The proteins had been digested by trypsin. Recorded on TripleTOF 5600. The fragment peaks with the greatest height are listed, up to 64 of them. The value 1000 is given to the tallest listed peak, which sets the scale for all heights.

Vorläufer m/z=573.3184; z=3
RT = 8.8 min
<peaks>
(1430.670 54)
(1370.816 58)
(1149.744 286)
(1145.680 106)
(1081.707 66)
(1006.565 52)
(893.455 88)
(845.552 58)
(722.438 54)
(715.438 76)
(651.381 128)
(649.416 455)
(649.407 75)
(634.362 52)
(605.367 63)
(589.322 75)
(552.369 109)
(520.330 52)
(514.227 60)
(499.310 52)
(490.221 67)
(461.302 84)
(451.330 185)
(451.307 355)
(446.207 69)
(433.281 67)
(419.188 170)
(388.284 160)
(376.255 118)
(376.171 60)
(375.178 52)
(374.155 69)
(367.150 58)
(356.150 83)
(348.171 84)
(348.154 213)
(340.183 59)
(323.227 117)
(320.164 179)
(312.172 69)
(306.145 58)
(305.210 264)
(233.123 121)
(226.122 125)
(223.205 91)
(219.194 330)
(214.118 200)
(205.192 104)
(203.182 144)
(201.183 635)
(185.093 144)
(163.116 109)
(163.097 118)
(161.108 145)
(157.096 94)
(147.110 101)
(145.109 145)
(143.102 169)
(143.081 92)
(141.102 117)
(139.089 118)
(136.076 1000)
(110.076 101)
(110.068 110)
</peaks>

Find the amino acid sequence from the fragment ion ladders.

The 3+ precursor ion, m/z 573.3184, has neutral mass 1716.933 Da.

y series, read from the C-terminus, starting from water plus a proton (19.018):
y1 451.307: +432.289 = K(+304.21)
y2 552.369: +101.062 = T
y3 649.416: +97.047 = P
y4 1081.707: +432.291 = K(+304.21)
y? 1370.816: +289.109 = a stretch of undetermined residues
Last y -> MH+ (whole peptide): 347.12 = a stretch of undetermined residues

Start at 1.007 (a proton) and follow the b series from the N-terminus:
b2 185.093: +184.086 = a gap that fits P + S (order open)
b3 348.154: +163.061 = Y
b4 419.188: +71.034 = A
b5 490.221: +71.033 = A

Across the two ladders, b 490.221 to the complement of y 1081.707: 147.02 = M(+15.99)

So far the sequence reads [184.086 Da]YAAM(ox)K(itraq8)PTK(itraq8), with masses in place of the unread parts.

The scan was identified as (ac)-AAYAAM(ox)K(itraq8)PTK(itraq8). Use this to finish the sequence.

The gap of 184.086 is (ac)-AA, calculated 184.085.
Total: 1716.969 Da calculated, 1716.933 Da from the precursor.

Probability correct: 0.99
Fragment annotation: 136.076 is Y immonium, 649.416 is y3, 451.307 is y1, 305.210 is cleaved tag, 348.154 is b3, 320.164 is a3, 419.188 is b4, 185.093 is b2, 651.381 is int(AM(ox)K(itraq8)), 552.369 is y2, 157.096 is a2, 490.221 is b5, 1081.707 is y4, 306.145 is int(AYA), 1370.816 is y7, 634.362 is b9++